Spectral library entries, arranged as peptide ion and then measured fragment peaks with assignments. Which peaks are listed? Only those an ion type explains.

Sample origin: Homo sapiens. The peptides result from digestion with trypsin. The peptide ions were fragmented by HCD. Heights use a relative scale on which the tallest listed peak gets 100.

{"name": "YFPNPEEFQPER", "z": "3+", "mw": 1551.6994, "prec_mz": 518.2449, "ms2": [[101.072, 9, "Imm-Q"], [102.056, 23, "Imm-E"], [120.081, 100, "Imm-F"], [136.076, 64, "Imm-Y"], [175.120, 43, "y1+"], [184.109, 8, "int. PN-CO"], [199.108, 10, "int. PE-CO"], [212.104, 44, "int. PN"], [227.103, 18, "int. PE"], [283.145, 32, "a2+"], [311.140, 9, "b2+"], [356.147, 16, "int. PEE"], [384.191, 8, "y3-NH3+"], [401.216, 55, "y3+"], [512.248, 8, "y4-NH3+"], [529.276, 12, "y4+"], [567.242, 6, "int. PNPEE"], [676.343, 16, "y5+"], [805.390, 17, "y6+"], [1031.486, 10, "y8+"]]}
Assignment confidence: 0.99

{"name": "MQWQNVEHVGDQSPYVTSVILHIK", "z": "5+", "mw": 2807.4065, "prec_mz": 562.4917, "ms2": [[110.072, 20, "Imm-H"], [136.076, 31, "Imm-Y"], [159.092, 43, "Imm-W"], [227.176, 14, "int. IL"], [233.129, 79, "int. PY-CO"], [243.080, 25, "b2-NH3+"], [251.151, 33, "int. LH"], [260.107, 100, "b2+"], [260.197, 20, "y2+"], [261.125, 69, "int. PY"], [312.216, 14, "y5++"], [315.145, 18, "int. QW"], [360.192, 26, "int. PYV"], [364.234, 27, "int. ILH"], [397.256, 49, "y3+"], [423.924, 44, "y11+++"], [446.185, 16, "b3+"], [455.791, 21, "y8++"], [505.325, 13, "y9++"], [510.341, 69, "y4+"], [623.424, 78, "y5+"], [635.383, 63, "y11++"], [662.792, 25, "b11++"], [688.288, 15, "b5+"], [722.494, 28, "y6+"], [726.817, 14, "b12++"], [809.524, 47, "y7+"], [910.573, 85, "y8+"], [1009.643, 43, "y9+"]]}
Assignment confidence: 0.99

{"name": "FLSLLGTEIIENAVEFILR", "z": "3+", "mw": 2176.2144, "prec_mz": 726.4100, "ms2": [[102.056, 34, "Imm-E"], [120.081, 100, "Imm-F"], [158.093, 14, "y1-NH3+"], [175.119, 18, "y1+"], [233.165, 36, "a2+"], [261.160, 21, "b2+"], [288.204, 12, "y2+"], [348.193, 11, "b3+"], [401.288, 11, "y3+"], [548.356, 33, "y4+"], [677.399, 62, "y5+"], [776.470, 50, "y6+"], [843.461, 17, "b8-H2O+"], [847.505, 24, "y7+"], [861.474, 13, "b8+"], [956.551, 15, "b9-H2O+"], [961.548, 40, "y8+"], [974.558, 11, "b9+"], [1090.592, 39, "y9+"], [1203.681, 16, "y10+"]]}
Assignment confidence: 0.99